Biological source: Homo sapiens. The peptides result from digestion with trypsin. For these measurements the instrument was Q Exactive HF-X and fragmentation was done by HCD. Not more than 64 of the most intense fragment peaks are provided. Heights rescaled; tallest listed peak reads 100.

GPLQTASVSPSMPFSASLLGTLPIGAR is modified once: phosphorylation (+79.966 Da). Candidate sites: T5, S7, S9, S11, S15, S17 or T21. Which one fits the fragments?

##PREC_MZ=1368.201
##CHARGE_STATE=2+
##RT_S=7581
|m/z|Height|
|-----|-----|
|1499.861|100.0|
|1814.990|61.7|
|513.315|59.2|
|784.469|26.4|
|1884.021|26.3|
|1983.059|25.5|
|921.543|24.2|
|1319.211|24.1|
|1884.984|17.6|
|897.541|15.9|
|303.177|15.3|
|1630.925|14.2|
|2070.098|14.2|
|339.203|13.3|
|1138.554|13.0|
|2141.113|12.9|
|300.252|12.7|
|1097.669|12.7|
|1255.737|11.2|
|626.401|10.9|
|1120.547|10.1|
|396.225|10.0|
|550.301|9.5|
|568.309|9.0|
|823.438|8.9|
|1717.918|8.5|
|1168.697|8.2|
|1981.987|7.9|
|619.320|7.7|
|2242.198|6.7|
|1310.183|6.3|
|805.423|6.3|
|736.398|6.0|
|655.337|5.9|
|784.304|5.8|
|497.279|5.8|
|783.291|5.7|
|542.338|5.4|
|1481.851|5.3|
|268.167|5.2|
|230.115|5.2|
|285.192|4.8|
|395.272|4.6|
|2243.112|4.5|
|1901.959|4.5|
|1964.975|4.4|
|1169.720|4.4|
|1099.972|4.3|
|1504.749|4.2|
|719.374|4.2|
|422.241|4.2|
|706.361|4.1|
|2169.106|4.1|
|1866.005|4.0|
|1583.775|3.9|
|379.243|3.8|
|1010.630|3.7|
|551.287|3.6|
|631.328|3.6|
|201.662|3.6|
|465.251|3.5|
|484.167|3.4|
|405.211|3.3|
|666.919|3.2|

The site is S9, that is, GPLQTASVS(ph)PSMPFSASLLGTLPIGAR. S9, not S7, is consistent with b(7) at 655.337 and y(19) at 1981.987. Ion(s) y(17) at 1717.918 and y(18) at 1814.990: match for S9, no match for S11. The evidence from b(6) at 568.309, b(7) at 655.337 and y(19) at 1981.987 fits S9 and not T5.

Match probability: 99%
What each peak is:
m/z 303.18: y(3)
m/z 513.32: y(5)
m/z 626.40: y(6)
m/z 784.47: y(8)
m/z 897.54: y(9)
m/z 1010.63: y(10)
m/z 1097.67: y(11)
m/z 1168.70: y(12)
m/z 1255.74: y(13)
m/z 1499.86: y(15)
m/z 1630.93: y(16)
m/z 1717.92: y(17)
m/z 1814.99: y(18)
m/z 1981.99: y(19)
m/z 268.17: b(3)
m/z 396.23: b(4)
m/z 497.28: b(5)
m/z 568.31: b(6)
m/z 655.34: b(7)
m/z 1481.85: y(15)-H2O
m/z 1884.02: y(19)-H3PO4
m/z 1964.98: y(19)-NH3
m/z 1983.06: y(20)-H3PO4
m/z 2070.10: y(21)-H3PO4
m/z 2141.11: y(22)-H3PO4
m/z 2242.20: y(23)-H3PO4
m/z 550.30: b(6)-H2O
m/z 551.29: b(6)-NH3
m/z 736.40: b(8)-H2O
m/z 823.44: b(9)-H3PO4
m/z 1138.55: b(12)-H3PO4
m/z 1319.21: parent-H3PO4++
m/z 230.12: internal QT
m/z 339.20: internal PLQ